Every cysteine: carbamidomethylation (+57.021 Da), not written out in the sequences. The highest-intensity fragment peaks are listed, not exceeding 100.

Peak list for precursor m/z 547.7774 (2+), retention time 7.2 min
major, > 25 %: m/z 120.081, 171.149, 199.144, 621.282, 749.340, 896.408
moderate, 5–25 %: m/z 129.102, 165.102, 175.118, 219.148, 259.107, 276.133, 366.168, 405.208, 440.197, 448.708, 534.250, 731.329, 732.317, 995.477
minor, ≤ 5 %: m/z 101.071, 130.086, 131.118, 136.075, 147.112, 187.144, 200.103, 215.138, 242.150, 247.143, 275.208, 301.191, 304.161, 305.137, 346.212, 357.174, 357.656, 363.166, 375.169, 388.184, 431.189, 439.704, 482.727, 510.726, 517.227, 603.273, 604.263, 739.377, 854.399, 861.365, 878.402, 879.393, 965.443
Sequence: VVFQSETER (firm)
Explained intensity: 85%
Backbone bonds with an ion: 8 of 8
From protein: Myosin-2 heavy chain (mhcA, P08799)
Location: 268-276
Observed mass: 1093.540 Da
Ion assignments: 101.071 is Q immonium, 120.081 is F immonium, 171.149 is a2, 175.118 is y1, 199.144 is b2, 219.148 is internal VF-CO, 247.143 is internal VF, 276.133 is internal FQ, 304.161 is y2, 346.212 is b3, 363.166 is internal FQS, 366.168 is y6-H2O++, 388.184 is y3-NH3, 405.208 is y3, 439.704 is y7-H2O++, 440.197 is y7-NH3++, 448.708 is y7++, 517.227 is y4-NH3, 534.250 is y4, 603.273 is y5-H2O, 621.282 is y5, 731.329 is y6-H2O, 732.317 is y6-NH3, 749.340 is y6, 878.402 is y7-H2O, 896.408 is y7, 995.477 is y8

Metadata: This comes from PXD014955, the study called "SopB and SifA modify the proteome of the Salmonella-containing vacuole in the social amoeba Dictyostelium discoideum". Species listed for the study: Dictyostelium discoideum and Salmonella enterica subsp. enterica serovar Typhimurium str. 14028S. Conditions of this sample: fraction: gel slice 3. Digested with trypsin. Acquisition: HCD on Q Exactive.